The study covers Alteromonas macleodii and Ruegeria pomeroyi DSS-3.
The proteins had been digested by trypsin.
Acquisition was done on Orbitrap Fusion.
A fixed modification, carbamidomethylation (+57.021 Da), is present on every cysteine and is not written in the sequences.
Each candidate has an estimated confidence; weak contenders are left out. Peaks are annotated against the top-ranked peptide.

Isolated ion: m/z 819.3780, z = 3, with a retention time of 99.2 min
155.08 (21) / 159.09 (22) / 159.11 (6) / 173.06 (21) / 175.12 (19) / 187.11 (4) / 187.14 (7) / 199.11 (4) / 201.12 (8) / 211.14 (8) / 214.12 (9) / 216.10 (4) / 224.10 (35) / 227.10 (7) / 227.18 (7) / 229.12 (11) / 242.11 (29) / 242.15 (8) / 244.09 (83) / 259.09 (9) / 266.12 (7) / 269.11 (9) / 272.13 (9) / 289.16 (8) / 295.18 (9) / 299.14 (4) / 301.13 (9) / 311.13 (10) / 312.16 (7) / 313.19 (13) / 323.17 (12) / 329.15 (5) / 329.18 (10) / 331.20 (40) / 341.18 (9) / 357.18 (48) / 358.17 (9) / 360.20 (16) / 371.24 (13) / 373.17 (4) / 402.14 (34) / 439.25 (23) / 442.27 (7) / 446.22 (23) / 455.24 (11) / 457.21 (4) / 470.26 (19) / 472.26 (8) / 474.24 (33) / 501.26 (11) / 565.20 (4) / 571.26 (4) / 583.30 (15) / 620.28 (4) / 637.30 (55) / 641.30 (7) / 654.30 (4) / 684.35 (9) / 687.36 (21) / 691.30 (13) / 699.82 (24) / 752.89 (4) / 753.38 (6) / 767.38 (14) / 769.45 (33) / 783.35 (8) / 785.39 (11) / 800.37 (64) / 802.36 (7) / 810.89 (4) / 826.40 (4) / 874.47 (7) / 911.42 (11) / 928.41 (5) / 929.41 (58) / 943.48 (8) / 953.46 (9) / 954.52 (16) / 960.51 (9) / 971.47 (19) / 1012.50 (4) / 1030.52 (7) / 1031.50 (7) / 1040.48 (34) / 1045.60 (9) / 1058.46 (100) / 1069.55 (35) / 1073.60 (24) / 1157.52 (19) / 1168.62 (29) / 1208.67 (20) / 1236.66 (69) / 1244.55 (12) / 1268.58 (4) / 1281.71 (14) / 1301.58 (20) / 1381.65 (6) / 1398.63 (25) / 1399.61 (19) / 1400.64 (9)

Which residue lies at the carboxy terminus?
That is arginine (R).

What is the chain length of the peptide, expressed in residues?
Residue count: 21.

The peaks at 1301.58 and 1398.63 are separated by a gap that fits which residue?
Gap 97.05: proline (P), residue mass 97.05.

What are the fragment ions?
immonium W 159.09; y1 175.12; int. SPG-H2O 224.10; int. SPG 242.11; y2-NH3 272.13; y2 289.16; int. SPGS 329.15; int. PGSV 341.18; y3 360.20; int. GSVE 373.17; b4 455.24; y4-NH3 457.21; y4 474.24; b5 583.30; y5-NH3 620.28; y5 637.30; b12-H2O²⁺ 641.30; b6 684.35; y12-NH3²⁺ 691.30; y12²⁺ 699.82; b7-H2O 767.38; y6-NH3 783.35; b7 785.39; y6 800.37; y16-H2O²⁺ 928.41; y7 929.41; a8 943.48; b8-H2O 953.46; b8 971.47; b9-H2O 1040.48; y8 1058.46; y9 1157.52; y10 1244.55; y11 1301.58; b13-NH3 1381.65; y12 1398.63

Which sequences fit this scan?
  IGFHQTTWSPGSVEEYYNANR | 0.99
Another precursor seems to contribute: DGALLVDGQPLIDPSK [z=2] - b2 173.06; b3 244.09; y3 331.20; b4 357.18; y4 446.22; b5 470.26; y7 769.45; y9 954.52; y10 1069.55; y11 1168.62; y12 1281.71